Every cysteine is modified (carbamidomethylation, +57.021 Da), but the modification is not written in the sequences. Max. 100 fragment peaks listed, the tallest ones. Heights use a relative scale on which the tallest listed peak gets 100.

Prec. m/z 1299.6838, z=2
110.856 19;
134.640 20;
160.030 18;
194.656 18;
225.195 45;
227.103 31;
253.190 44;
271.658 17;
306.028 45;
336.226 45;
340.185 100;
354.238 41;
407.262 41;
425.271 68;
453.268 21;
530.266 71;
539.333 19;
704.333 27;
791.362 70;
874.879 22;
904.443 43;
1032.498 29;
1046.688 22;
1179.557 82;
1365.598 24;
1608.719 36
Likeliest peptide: [Delta:H(2)C(2)]-LLTAPELILDQWFQLSSSGPNSR (toss-up, 40%); none of these (toss-up, 60%)
Observed mass: 2597.353 Da
Explained peaks: internal PEL at 340.185; y11+ at 1179.557; y5+ at 530.266; y8+ at 791.362; b4+ at 425.271; b3-H2O+ at 336.226; a2+ at 225.195; b2+ at 253.190; y9+ at 904.443; b3+ at 354.238; b4-H2O+ at 407.262; y14+ at 1608.719; internal PE at 227.103; y10+ at 1032.498; y7+ at 704.333; internal PELI at 453.268

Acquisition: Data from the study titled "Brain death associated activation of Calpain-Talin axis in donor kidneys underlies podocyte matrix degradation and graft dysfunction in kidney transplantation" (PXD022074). The analysed material came from Homo sapiens. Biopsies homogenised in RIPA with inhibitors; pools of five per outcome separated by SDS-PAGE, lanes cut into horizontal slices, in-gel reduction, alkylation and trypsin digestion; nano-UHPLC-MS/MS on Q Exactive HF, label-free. Sample conditions: run type: fraction series; material: kidney cortex biopsy, pooled; fraction: gel slice 06. Digestion of the proteins employed trypsin. Data were collected on Q Exactive HF.